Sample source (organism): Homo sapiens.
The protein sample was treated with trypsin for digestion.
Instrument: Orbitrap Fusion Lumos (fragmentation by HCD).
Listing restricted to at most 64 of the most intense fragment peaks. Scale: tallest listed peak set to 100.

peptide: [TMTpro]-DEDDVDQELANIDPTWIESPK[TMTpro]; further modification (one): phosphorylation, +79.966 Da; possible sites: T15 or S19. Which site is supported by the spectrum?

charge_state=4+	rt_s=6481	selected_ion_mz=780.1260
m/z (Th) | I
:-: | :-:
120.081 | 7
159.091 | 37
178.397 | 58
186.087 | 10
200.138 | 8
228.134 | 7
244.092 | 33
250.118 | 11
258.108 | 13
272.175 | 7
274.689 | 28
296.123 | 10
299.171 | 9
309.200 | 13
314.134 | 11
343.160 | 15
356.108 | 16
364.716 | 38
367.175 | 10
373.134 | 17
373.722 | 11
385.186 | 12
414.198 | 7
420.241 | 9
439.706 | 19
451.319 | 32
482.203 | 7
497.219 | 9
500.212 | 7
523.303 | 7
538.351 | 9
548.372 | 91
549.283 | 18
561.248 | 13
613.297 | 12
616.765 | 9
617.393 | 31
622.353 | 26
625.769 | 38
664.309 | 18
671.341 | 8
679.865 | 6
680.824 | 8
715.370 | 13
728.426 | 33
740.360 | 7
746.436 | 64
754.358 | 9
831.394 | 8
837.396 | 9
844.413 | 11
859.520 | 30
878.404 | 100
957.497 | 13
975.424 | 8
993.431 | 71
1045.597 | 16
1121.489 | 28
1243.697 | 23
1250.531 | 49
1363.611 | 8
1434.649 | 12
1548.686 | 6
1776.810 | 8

The position is S19, as in [TMTpro]-DEDDVDQELANIDPTWIES[Phospho]PK[TMTpro]. Compatible with y(3) at 715.370, y(4) at 844.413 and y(5) at 957.497: S19. Not compatible: T15.

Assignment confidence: 0.99
Annotation: 159.09 W immonium | 186.09 int. AN | 200.14 int. NI-CO | 228.13 int. NI | 244.09 int. DQ | 258.11 int. QE | 274.69 y(2)++ | 296.12 int. DPT-H2O | 299.17 int. LAN | 309.20 y(3)-H3PO4++ | 314.13 int. DPT | 343.16 int. VDQ | 367.18 int. PTW-H2O | 373.13 int. DQE | 373.72 y(4)-H3PO4++ | 385.19 int. PTW | 414.20 y(4)-NH3++ | 420.24 b(1) | 451.32 y(1) | 500.21 int. DPTW | 523.30 y(6)-H3PO4++ | 548.37 y(2) | 549.28 b(2) | 617.39 y(3)-H3PO4 | 622.35 y(8)-H3PO4++ | 664.31 b(3) | 671.34 y(8)++ | 679.87 y(9)-H3PO4++ | 715.37 y(3) | 746.44 y(4)-H3PO4 | 844.41 y(4) | 859.52 y(5)-H3PO4 | 878.40 b(5) | 957.50 y(5) | 975.42 b(6)-H2O | 993.43 b(6) | 1045.60 y(6)-H3PO4 | 1121.49 b(7) | 1243.70 y(8)-H3PO4 | 1250.53 b(8) | 1363.61 b(9) | 1434.65 b(10) | 1548.69 b(11) | 1776.81 b(13)